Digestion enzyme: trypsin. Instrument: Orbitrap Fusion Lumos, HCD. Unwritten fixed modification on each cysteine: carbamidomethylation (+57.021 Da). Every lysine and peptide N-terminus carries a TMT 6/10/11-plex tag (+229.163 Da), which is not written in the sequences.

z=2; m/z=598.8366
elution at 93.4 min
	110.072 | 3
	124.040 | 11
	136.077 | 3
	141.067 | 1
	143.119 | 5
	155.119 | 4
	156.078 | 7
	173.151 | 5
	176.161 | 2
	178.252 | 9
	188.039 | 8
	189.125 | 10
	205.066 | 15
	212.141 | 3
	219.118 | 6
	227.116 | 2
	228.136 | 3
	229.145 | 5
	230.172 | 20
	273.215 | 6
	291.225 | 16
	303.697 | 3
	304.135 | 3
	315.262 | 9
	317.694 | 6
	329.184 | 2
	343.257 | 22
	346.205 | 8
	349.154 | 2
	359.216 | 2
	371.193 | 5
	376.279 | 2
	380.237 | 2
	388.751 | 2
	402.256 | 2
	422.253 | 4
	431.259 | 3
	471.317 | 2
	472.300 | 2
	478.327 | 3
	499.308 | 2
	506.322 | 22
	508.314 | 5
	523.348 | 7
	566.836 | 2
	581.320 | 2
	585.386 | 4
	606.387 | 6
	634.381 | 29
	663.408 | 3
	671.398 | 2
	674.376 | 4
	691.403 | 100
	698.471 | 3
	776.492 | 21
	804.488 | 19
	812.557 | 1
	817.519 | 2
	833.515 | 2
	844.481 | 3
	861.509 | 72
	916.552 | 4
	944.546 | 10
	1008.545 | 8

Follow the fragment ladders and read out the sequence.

The precursor's neutral mass is 1195.659 Da, given m/z 598.8366 and charge 2+.

b series | from N-terminus | start H+ (1.007):
b1 343.257: +342.250 = L/I with the terminal +229.16
b2 506.322: +163.065 = Y
b3 634.381: +128.059 = Q
b4 691.403: +57.022 = G
b5 804.488: +113.085 = L/I
b6 861.509: +57.021 = G
b7 1008.545: +147.036 = M(+15.99)
The whole peptide (MH+ - H2O) lies 170.11 above the last b ion, matching a gap that fits A + V, or G + L/I (order open)

Together the steps give LYQGLGM[Oxidation][170.11], with each open stretch written as its mass. L stands for leucine or isoleucine, which have the same mass.

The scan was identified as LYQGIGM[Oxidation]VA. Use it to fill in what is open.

170.11 = VA (calculated 170.106)
Calculated mass 1195.647 Da; observed 1195.659 Da.

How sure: high, 99%
Marked peaks: 189.125 (y2), 343.257 (b1), 506.322 (b2), 634.381 (b3), 691.403 (b4), 804.488 (b5), 861.509 (b6), 1008.545 (b7), 329.184 (y4-CH4SO), 674.376 (b4-NH3), 844.481 (b6-NH3), 944.546 (b7-CH4SO), 315.262 (a1), 478.327 (a2), 606.387 (a3), 663.408 (a4), 776.492 (a5), 833.515 (a6), 566.836 (p-CH4SO^2+), 205.066 (int. GM[Oxidation]), 228.136 (int. GIG), 304.135 (int. GM[Oxidation]V), 349.154 (int. YQG), 136.077 (immonium Y), 230.172 (whole tag)